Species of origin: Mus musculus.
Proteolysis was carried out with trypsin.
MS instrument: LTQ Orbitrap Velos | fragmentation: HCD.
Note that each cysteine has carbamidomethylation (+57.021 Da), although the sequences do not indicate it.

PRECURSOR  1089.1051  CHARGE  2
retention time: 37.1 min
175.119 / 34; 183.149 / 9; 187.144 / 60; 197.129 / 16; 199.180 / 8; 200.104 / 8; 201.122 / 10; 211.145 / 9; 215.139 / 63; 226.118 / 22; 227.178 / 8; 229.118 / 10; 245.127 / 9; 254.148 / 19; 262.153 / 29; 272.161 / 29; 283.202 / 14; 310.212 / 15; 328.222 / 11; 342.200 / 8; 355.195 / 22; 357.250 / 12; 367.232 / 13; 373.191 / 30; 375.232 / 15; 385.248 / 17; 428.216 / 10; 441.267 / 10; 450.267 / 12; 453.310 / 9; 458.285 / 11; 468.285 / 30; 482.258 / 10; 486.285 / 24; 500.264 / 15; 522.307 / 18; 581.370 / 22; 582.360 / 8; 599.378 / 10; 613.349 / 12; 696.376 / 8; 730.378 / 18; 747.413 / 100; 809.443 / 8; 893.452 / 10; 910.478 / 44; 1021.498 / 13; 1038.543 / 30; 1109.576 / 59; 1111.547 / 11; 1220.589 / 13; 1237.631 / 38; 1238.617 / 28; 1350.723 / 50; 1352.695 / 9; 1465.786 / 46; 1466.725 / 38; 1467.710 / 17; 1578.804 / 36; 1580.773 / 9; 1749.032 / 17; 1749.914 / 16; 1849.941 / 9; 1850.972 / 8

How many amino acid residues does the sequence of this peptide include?
Residue count: 19.

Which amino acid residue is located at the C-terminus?
That is arginine (R).

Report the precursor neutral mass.
Taking the proton mass 1.00728 off the m/z and then multiplying by 2 gives 2176.196 Da.

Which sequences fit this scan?
TLLTGLLDLQAQYPQFISR (strong)

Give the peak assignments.
175.119 (y1), 187.144 (a2), 197.129 (b2-H2O), 200.104 (int(QA)), 201.122 (int(IS)), 215.139 (b2), 226.118 (int(PQ)), 229.118 (int(LD)), 245.127 (y2-NH3), 254.148 (int(LTG-H2O)), 262.153 (y2), 272.161 (int(LTG)), 310.212 (b3-H2O), 328.222 (b3), 342.200 (int(LLD)), 375.232 (y3), 428.216 (int(DLQA)), 468.285 (b5-H2O), 486.285 (b5), 522.307 (y4), 581.370 (b6-H2O), 599.378 (b6), 730.378 (y6-NH3), 747.413 (y6), 893.452 (y7-NH3), 910.478 (y7), 1021.498 (y8-NH3), 1038.543 (y8), 1109.576 (y9), 1220.589 (y10-NH3), 1237.631 (y10), 1350.723 (y11), 1578.804 (y13)